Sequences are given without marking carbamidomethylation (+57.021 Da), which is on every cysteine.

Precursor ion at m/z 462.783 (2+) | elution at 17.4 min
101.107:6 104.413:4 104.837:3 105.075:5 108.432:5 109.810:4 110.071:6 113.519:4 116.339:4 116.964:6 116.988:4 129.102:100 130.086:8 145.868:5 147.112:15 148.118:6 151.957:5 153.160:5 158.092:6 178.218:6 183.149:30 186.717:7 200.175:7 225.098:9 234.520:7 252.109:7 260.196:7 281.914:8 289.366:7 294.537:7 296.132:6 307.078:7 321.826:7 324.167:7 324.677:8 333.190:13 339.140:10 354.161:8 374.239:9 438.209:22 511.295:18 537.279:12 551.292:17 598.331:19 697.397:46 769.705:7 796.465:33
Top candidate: KVVSHNIK (confidence 99%)
Chemical formula: C41H73N13O11 | Intensity explained: 61% | Backbone bonds with an ion: 7 of 7 | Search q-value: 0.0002 | Taxon: Flavobacterium johnsoniae
Labelled peaks:
101.107 6 a(1)
104.413 4 unassigned
104.837 3 unassigned
105.075 5 unassigned
108.432 5 unassigned
109.810 4 unassigned
110.071 6 imm. H
113.519 4 unassigned
116.339 4 unassigned
116.964 6 unassigned
116.988 4 unassigned
129.102 100 y(1)-H2O
130.086 8 y(1)-NH3
145.868 5 unassigned
147.112 15 y(1)
148.118 6 unassigned
151.957 5 unassigned
153.160 5 unassigned
158.092 6 unassigned
178.218 6 unassigned
183.149 30 unassigned
186.717 7 unassigned
200.175 7 a(2)
225.098 9 unassigned
234.520 7 unassigned
252.109 7 unassigned
260.196 7 y(2)
281.914 8 unassigned
289.366 7 unassigned
294.537 7 unassigned
296.132 6 unassigned
307.078 7 unassigned
321.826 7 unassigned
324.167 7 VSH internal
324.677 8 b(6)-NH3(2+)
333.190 13 b(6)(2+)
339.140 10 SHN internal
354.161 8 unassigned
374.239 9 y(3)
438.209 22 VSHN internal
511.295 18 y(4)
537.279 12 unassigned
551.292 17 unassigned
598.331 19 y(5)
697.397 46 y(6)
769.705 7 unassigned
796.465 33 y(7)

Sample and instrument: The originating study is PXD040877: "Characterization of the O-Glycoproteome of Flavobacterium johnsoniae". This one is from Flavobacterium johnsoniae UW101. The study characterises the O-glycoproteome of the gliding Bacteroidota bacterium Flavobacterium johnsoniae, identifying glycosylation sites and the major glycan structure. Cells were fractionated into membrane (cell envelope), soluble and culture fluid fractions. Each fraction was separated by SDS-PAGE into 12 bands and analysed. Sample conditions: strain: UW101; extract: SDS-PAGE gel bands, trypsin digest. Digestion protease: trypsin. Mass spectrometer used: Orbitrap Fusion Lumos.